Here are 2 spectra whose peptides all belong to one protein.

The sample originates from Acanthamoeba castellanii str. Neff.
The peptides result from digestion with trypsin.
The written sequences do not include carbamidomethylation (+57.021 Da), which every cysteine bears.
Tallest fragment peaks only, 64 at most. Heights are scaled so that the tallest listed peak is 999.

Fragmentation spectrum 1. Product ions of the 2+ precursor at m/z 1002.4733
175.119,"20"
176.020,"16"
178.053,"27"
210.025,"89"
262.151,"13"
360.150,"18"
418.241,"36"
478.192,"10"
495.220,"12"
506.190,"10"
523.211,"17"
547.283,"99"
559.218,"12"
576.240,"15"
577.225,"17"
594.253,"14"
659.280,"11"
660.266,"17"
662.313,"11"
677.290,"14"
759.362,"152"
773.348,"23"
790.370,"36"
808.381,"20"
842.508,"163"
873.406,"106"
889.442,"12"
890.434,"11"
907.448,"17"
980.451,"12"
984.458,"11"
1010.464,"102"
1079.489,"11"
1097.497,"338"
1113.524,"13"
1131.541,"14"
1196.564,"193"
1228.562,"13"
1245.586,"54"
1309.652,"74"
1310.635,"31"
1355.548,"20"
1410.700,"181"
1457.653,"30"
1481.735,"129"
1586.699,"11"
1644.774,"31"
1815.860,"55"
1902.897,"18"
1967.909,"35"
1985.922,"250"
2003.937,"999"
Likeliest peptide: TSGNYATLVSHNPDEGVSR, high, 99%
Fragment ions: 175.119: y(1), 262.151: y(2), 418.241: y(4), 547.283: y(5), 662.313: y(6), 759.362: y(7), 873.406: y(8), 1010.464: y(9), 1097.497: y(10), 1196.564: y(11), 1309.652: y(12), 1410.700: y(13), 1481.735: y(14), 1815.860: y(17), 1902.897: y(18), 360.150: b(4), 523.211: b(5), 594.253: b(6), 808.381: b(8), 907.448: b(9), 1131.541: b(11), 1245.586: b(12), 1457.653: b(14), 1586.699: b(15), 1079.489: y(10)-H2O, 506.190: b(5)-NH3, 576.240: b(6)-H2O, 577.225: b(6)-NH3, 677.290: b(7)-H2O, 790.370: b(8)-H2O, 889.442: b(9)-H2O, 890.434: b(9)-NH3, 1113.524: b(11)-H2O, 1228.562: b(12)-NH3, 495.220: a(5), 2003.937: precursor

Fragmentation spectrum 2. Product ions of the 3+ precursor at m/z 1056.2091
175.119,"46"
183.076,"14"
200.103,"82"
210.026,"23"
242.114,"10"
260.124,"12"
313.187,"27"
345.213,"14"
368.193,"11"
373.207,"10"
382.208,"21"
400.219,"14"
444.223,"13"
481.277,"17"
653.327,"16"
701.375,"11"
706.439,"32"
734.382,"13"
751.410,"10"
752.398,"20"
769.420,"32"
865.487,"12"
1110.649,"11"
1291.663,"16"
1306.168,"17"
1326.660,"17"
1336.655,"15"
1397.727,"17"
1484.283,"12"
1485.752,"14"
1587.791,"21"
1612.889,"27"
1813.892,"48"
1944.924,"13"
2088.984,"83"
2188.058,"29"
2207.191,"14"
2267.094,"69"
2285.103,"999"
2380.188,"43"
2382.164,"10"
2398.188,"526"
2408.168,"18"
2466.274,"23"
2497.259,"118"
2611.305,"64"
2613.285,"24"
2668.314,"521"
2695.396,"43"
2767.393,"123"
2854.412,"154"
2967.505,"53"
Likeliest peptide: AQLSVGNVLPVGSMPEGTIICNVETRPGDR, high, 99%
Fragment ions: 175.119: y(1), 444.223: y(4), 701.375: y(6), 1587.791: y(14), 1813.892: y(16), 1944.924: y(17), 2088.984: y(19), 2188.058: y(20), 2285.103: y(21), 2398.188: y(22), 2497.259: y(23), 2611.305: y(24), 1306.168: y(24)²⁺, 2668.314: y(25), 2767.393: y(26), 2854.412: y(27), 2967.505: y(28), 200.103: b(2), 313.187: b(3), 400.219: b(4), 769.420: b(8), 2267.094: y(21)-H2O, 2380.188: y(22)-H2O, 183.076: b(2)-NH3, 382.208: b(4)-H2O, 481.277: b(5)-H2O, 653.327: b(7)-NH3, 751.410: b(8)-H2O, 752.398: b(8)-NH3, 865.487: b(9)-NH3
Probably co-isolated: TTGIVLDSGDGVTHTVPIYEGYALPHAILR (3+), giving 260.124: b(3), 373.207: b(4), 706.439: y(6), 1110.649: y(10), 1612.889: y(14), 2207.191: y(20), 2466.274: y(23)

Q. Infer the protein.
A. 60S ribosomal protein L2 (ACA1_265570, L8H292).

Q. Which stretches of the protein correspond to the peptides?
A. AQLSVGNVLPVGSMPEGTIICNVETRPGDR (94-123), TSGNYATLVSHNPDEGVSR (129-147).

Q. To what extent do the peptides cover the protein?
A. Coverage 19% (49/257 residues).